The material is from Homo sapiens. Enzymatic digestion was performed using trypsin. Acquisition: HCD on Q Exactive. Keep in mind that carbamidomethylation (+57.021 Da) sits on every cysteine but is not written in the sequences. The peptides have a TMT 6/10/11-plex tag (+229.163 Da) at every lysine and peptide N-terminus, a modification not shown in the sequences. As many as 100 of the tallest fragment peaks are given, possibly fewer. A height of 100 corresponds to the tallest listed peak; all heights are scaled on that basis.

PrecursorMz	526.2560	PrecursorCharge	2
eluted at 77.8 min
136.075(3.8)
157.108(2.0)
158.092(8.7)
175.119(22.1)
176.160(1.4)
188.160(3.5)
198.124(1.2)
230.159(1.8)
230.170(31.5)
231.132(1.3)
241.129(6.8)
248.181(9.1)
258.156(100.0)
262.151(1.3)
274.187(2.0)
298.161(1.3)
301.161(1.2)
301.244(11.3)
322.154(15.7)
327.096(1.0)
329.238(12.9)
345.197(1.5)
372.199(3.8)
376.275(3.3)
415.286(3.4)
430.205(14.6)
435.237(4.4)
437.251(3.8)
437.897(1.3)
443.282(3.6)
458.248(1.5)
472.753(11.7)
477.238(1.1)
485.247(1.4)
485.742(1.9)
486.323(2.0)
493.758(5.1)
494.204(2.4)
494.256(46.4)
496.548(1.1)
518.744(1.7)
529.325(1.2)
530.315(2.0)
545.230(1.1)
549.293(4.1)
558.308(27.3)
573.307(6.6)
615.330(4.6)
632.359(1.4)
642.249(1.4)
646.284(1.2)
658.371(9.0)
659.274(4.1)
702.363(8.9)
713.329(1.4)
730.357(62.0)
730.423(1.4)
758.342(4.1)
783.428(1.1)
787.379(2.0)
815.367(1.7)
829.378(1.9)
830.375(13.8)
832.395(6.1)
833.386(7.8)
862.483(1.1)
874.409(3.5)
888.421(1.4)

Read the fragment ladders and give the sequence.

Charge 2+ and m/z 526.2560 put the neutral mass of the precursor at 1050.497 Da.

y series, C-terminal residue first, counted from water plus a proton (19.018):
y1 175.119: +156.101 = R
y2 322.154: +147.035 = M(+15.99)
y4 494.204: +172.050 = a gap that could be D + G
Final y -> MH+: 557.30 = a gap that this step does not resolve

b series, read from the N-terminus, beginning at a proton (1.007):
b1 329.238: +328.231 = V with the terminal +229.16
b2 443.282: +114.044 = N
b3 558.308: +115.026 = D
b4 615.330: +57.022 = G
b5 730.357: +115.027 = D
Remaining mass between the last b ion and MH+ - H2O: 303.14 = a gap that could be M(+15.99) + R

Peptide match VNDGDM[+15.9949]R; calc. mass 1050.497 Da.

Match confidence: almost certain, 99%
Annotated peaks: y2-CH4SO+ 258.156, b5+ 730.357, precursor-CH4SO++ 494.256, intact tag 230.170, b3+ 558.308, y1+ 175.119, y2+ 322.154, y4-CH4SO+ 430.205, b1+ 329.238, a1+ 301.244, a5+ 702.363, y1-NH3+ 158.092, b4+ 615.330, y6-CH4SO+ 659.274, b2+ 443.282, a2+ 415.286, y4+ 494.204, y1-H2O+ 157.108, a3+ 530.315, b5-NH3+ 713.329, y5-CH4SO+ 545.230